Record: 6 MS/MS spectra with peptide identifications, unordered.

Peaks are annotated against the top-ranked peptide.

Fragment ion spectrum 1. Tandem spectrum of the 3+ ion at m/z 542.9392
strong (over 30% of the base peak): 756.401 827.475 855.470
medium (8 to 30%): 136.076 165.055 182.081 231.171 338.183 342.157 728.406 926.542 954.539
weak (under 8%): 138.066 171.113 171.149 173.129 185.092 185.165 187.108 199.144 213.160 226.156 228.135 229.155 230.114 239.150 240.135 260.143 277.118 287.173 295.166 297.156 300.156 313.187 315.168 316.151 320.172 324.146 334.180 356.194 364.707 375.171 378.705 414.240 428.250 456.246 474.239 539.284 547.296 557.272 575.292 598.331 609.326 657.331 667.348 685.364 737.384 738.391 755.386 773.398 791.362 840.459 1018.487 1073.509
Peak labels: y1 +Y 182.081; y2 +L 295.166; y5 +KGE 609.326; y6 +Q 737.384; b2 +MK 260.143; b3 +D 375.171; b4 +V 474.239; b5 +T 575.292; b7 +TD 791.362; b9 +VQ 1018.487; b5-18 557.272; a5 547.296; imm Y 136.076
Putative IDs:
* MKDVTTDVQKGELY (confidence 90%)
Molecular formula: C70H115N17O25S; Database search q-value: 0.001; Protein: La-related protein 1 (larp-1, D5MCN2); Residues: 1091-1104

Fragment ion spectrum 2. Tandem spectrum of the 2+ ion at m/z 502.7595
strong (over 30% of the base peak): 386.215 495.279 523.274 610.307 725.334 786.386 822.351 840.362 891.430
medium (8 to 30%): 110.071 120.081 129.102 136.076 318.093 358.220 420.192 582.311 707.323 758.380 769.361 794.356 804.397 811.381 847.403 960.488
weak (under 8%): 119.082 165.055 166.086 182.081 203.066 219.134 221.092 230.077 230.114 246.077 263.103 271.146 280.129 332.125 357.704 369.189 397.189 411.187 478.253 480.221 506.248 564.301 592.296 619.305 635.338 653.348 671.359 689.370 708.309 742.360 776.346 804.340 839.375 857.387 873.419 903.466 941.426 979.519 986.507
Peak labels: y2 +SL 219.134; y5 +ERD 619.305; y7 +QR 903.466; b2 +TQ 230.114; b3 +R 386.215; b5 +ER 671.359; b6 +D 786.386; b7 +S 873.419; y6-17 758.380; b3-17 369.189; b5-18 653.348; b6-17 769.361; a3 358.220
Putative IDs:
* TQRERDSL (confidence 99%)
Molecular formula: C39H69N15O16; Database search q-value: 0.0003; Protein: Phosphoethanolamine N-methyltransferase 2 (pmt-2, Q22993); Residues: 401-408

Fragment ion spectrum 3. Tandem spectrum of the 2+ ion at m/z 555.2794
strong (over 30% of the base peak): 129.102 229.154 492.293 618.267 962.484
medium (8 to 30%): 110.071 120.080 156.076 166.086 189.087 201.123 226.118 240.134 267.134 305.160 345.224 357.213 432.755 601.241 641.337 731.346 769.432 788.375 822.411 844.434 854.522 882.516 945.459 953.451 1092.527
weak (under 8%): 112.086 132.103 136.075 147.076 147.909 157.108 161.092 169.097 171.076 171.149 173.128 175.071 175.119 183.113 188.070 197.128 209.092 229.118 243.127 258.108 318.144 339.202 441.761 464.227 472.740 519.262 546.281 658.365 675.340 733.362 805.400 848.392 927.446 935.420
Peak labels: y1 +F 166.086; y4 +IGR 492.293; y8 822.411; y9 +M 953.451; b6 618.267; b7 +I 731.346; b8 +G 788.375; b9^2+ +R 472.740; y2-17 305.160; b6-17 601.241; b9-17 927.446; b9-17^2+ 464.227; imm R-17 112.086; imm F 120.080
Putative IDs:
* RMGGTDIGRF (confidence 99%)
Molecular formula: C46H76N16O14S; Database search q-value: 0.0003; Protein: Uncharacterized protein F52C9.3 (F52C9.3, Q10123); Residues: 344-353

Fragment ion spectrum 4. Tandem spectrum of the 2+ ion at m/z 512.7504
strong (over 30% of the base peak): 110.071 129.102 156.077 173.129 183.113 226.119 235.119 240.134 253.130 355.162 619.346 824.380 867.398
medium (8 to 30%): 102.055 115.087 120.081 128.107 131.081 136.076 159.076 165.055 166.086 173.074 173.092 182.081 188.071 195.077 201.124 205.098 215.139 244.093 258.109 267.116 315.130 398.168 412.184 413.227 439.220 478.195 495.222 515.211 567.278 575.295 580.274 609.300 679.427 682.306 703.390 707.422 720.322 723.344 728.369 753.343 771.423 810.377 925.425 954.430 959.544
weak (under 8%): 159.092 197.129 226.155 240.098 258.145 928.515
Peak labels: y1 +Y 182.081; y3 +EK 439.220; y5 +GA 567.278; y6 +D 682.306; y7 +A 753.343; y8 +A 824.380; y9 +T 925.425; b2 +VT 201.124; b2-18 183.113; a2 173.129; int(ADG) 244.093; int(AAD) 258.109; int(AADG) 315.130; imm E 102.055; imm Y 136.076
Putative IDs:
* VTAADGAEKY (confidence 99%)
Molecular formula: C44H69N11O17; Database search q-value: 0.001; Protein: NadR/Ttd14 AAA domain-containing protein (unc-132, O01619); Residues: 237-246

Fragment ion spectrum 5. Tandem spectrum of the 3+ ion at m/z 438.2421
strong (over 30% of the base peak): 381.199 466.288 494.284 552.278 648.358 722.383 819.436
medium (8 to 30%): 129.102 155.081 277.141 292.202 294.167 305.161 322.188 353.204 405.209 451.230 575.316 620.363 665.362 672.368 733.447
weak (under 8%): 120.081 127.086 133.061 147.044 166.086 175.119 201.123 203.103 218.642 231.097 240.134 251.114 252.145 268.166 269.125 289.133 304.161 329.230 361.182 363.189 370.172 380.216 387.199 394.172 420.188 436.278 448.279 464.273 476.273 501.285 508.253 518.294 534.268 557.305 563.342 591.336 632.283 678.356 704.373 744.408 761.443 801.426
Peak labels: y1 +F 166.086; y2 +R 322.188; y3 +E 451.230; y4 +T 552.278; y5 +L 665.362; y6 +G 722.383; y7 +P 819.436; b2 +HR 294.167; b3 +S 381.199; b4 +I 494.284; b5 +P 591.336; b6 +G 648.358; b7 +L 761.443; y2-17 305.161; y4-18 534.268; y6-18 704.373; y7-18 801.426; b2-17 277.141; b3-18 363.189; b4-18 476.273; b7-17 744.408; a3 353.204; a4 466.288; a5 563.342; a6 620.363; a7 733.447; int(PG-28) 127.086; int(PG) 155.081; int(SI) 201.123; int(TE-28) 203.103; int(TE) 231.097; int(IPG) 268.166; int(TER) 387.199; imm F 120.081
Putative IDs:
* HRSIPGLTERF (confidence 99%)
Molecular formula: C58H93N19O16; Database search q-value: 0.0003; Protein: Lysine--tRNA ligase (kars-1, Q22099); Residues: 456-466

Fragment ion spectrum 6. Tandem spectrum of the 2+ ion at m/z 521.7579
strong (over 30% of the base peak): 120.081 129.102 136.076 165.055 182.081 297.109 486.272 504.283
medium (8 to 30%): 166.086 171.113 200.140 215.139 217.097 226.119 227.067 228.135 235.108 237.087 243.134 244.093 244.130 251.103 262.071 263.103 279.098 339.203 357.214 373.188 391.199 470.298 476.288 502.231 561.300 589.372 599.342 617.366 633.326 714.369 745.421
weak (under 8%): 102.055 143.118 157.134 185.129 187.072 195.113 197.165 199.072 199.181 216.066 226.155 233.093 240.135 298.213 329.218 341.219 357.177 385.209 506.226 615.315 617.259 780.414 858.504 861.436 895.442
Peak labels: y1 +Y 182.081; y2 +D 297.109; y6 780.414; y7 +D 895.442; b2 +FD 263.103; b3 +K 391.199; b4 +I 504.283; b5 +I 617.366; b7 +ED 861.436; y2-18 279.098; b3-18 373.188; b4-18 486.272; b4-17^2+ 244.130; a2 235.108; a4 476.288; a5 589.372; int(IE-28) 215.139; int(IE) 243.134; int(DKI) 357.214; int(DKII) 470.298; imm E 102.055; imm F 120.081; imm Y 136.076
Putative IDs:
* FDKIIEDY (confidence 98%)
Molecular formula: C49H71N9O16; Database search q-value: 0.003

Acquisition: organism=Caenorhabditis elegans. Digestion: chymotrypsin.